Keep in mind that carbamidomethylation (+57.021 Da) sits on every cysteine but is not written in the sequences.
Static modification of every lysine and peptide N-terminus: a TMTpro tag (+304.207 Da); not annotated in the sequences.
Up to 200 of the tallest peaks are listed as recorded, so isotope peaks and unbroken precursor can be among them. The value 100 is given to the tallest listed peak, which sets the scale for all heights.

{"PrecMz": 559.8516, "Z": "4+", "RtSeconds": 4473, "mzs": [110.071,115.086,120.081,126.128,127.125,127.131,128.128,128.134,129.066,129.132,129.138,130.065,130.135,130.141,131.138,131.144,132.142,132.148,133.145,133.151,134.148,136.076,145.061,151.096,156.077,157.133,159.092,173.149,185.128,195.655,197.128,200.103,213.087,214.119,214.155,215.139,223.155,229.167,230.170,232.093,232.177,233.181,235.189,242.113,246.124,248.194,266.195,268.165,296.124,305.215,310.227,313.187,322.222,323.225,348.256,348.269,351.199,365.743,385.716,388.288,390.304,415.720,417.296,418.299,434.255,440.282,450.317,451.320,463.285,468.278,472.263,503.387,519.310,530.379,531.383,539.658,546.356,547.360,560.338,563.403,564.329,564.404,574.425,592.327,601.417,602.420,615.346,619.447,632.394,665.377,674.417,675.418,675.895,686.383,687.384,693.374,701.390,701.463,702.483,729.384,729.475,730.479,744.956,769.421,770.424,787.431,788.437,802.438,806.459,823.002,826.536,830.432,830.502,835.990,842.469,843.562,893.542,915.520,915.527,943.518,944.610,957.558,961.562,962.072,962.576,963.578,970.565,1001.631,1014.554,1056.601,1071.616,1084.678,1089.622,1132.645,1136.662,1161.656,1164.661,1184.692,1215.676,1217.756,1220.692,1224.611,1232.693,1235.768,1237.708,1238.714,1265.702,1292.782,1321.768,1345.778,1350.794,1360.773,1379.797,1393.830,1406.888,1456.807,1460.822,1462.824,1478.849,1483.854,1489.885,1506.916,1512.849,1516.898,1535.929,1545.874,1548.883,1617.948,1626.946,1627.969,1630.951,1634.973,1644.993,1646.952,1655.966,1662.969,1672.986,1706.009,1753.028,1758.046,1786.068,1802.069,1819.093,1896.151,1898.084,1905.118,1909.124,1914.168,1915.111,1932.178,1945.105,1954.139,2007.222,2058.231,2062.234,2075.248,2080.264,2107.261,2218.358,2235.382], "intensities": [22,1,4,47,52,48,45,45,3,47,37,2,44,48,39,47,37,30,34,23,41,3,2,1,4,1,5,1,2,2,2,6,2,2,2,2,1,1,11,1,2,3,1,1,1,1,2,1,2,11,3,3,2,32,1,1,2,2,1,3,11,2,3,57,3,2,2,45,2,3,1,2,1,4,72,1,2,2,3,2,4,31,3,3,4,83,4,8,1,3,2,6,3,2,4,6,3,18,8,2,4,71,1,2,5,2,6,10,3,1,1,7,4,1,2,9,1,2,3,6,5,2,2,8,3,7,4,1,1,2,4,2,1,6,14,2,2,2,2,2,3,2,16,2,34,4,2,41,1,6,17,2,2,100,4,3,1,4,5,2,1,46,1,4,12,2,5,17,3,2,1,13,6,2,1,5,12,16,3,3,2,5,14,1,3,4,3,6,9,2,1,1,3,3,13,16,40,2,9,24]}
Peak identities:
451.320 y1+ +K
963.578 y6+
1506.916 y8+ +E[-18.0106]K
1634.973 y10+ +AG
1706.009 y11+ +A
1819.093 y12+ +L
418.299 b1+ +L
531.383 b2+ +L
602.420 b3+ +A
730.479 b5+ +AG
744.956 b9++
1786.068 b12+ +LSP
893.542 b12++
365.743 y4-H2O++
1489.885 y8-NH3+
1617.948 y10-NH3+
1802.069 y12-NH3+
390.304 a1+
503.387 a2+
574.425 a3+
702.483 a5+
200.103 internal-AAG
313.187 internal-LAAG
305.215 tag ion
126.128 reporter
127.125 reporter
127.131 reporter
128.128 reporter
128.134 reporter
129.132 reporter
129.138 reporter
130.135 reporter
130.141 reporter
131.138 reporter
131.144 reporter
132.142 reporter
132.148 reporter
133.145 reporter
133.151 reporter
134.148 reporter
Putative peptide: LLAAGE[-18.0106]KQSLSPK (confidence 65%) or LLAAGEKQSLS[-18.0106]PK (confidence 15%) or LLAAGEKQS[-18.0106]LSPK (confidence 10%)
Localization is not certain.

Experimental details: The sample was taken from Rattus norvegicus. Recorded for this sample: material: hippocampus; time: young adult (8 weeks old at start); tmt mix: ethanol gavage and water gavage rats; fraction: 1. The protein sample was treated with trypsin for digestion. Instrument for these spectra: Q Exactive HF.